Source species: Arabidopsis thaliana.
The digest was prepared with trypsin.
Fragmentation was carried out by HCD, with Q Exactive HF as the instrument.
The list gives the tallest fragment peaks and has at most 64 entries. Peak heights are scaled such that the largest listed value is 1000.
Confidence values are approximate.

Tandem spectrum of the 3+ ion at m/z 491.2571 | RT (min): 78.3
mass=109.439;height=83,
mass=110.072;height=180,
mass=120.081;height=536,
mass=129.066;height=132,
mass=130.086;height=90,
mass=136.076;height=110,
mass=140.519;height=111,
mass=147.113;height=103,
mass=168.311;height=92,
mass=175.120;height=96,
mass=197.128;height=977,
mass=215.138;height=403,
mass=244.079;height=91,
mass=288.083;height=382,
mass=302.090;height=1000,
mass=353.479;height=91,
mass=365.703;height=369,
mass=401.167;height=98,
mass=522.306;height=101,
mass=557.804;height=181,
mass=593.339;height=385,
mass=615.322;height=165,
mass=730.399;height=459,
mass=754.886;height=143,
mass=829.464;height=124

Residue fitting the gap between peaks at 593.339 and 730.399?
Taking the difference yields 137.060, in agreement with histidine (H), residue mass 137.059.

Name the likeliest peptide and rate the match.
EIDGDLVHAYLAR (firm)

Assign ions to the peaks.
y6 at 730.399, a2 at 215.138, y5 at 593.339, int DGD at 288.083, y6++ at 365.703, y10++ at 557.804, immonium H at 110.072, y11++ at 615.322, y7 at 829.464, immonium Y at 136.076, y4 at 522.306, int IDGD at 401.167, y1 at 175.120

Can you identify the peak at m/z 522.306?
That's y4 at m/z 522.306, in other words the last 4 residues (YLAR), charge 1+.

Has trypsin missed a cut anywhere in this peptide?
Zero.

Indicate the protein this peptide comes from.
DNA topoisomerase (At4g31210, F4JRX3), residues 603 to 615 (other genes whose proteins hold it: 4).

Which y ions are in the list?
y1, y4, y5, y6, y7, y10 and y11.